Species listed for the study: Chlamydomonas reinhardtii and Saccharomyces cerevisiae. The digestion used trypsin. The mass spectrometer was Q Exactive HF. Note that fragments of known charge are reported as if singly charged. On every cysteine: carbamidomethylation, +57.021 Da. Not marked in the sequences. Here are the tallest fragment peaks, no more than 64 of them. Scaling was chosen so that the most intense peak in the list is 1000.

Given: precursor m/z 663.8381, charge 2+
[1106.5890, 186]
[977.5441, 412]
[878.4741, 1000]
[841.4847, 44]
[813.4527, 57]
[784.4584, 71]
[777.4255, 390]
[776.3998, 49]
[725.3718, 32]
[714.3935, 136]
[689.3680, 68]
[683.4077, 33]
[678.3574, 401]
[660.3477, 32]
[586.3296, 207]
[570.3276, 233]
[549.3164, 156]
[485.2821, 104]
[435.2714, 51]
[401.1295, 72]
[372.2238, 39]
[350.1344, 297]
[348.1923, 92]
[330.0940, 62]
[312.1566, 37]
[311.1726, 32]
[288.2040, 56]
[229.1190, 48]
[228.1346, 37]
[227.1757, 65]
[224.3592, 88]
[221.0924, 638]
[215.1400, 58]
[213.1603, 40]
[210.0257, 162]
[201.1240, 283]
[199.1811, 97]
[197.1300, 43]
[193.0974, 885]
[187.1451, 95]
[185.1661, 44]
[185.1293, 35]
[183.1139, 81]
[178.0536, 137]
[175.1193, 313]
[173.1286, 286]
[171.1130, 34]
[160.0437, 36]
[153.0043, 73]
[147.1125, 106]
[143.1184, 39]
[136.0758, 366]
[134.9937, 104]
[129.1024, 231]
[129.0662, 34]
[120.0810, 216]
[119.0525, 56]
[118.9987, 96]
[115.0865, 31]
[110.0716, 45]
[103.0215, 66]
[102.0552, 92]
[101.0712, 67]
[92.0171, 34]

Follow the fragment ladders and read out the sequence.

Since the precursor at m/z 663.8381 has charge 2+, its neutral mass is 1325.662 Da.

y series, C-terminal residue first, counted from water plus a proton (19.018):
y1 175.1193: +156.1015 = R
y2 288.2040: +113.0847 = L/I
y3 435.2714: +147.0674 = F
y4 549.3164: +114.0450 = N
y5 678.3574: +129.0410 = E
y6 777.4255: +99.0681 = V
y7 878.4741: +101.0486 = T
y8 977.5441: +99.0700 = V
y9 1106.5890: +129.0449 = E
Intact peptide (MH+) less the final y ion: 220.08 = a gap that fits G + Y (order open)

b ladder, starting at 1.007 for a proton, read from the N-terminus:
b2 221.0924: +220.0851 = a gap that fits G + Y (order open)
b3 350.1344: +129.0420 = E

Reading, N- to C-terminus: <gap 220.0851>EVTVENFLR (unresolved stretches are given as masses). Mass does not tell L from I, so L stands for either.

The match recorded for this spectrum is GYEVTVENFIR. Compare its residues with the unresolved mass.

The gap of 220.0851 is GY, calculated 220.085.
Calculated mass 1325.662 Da; observed 1325.662 Da.

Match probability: 0.99
Peaks accounted for:
y1	175.12
y2	288.20
y3	435.27
y4	549.32
y5	678.36
y6	777.43
y7	878.47
y8	977.54
y9	1106.59
b2	221.09
b3	350.13
y5-H2O	660.35
a2	193.10
int. VT-CO	173.13
int. VT-H2O	183.11
int. VT	201.12
int. EV	229.12
E immonium	102.06
F immonium	120.08
Y immonium	136.08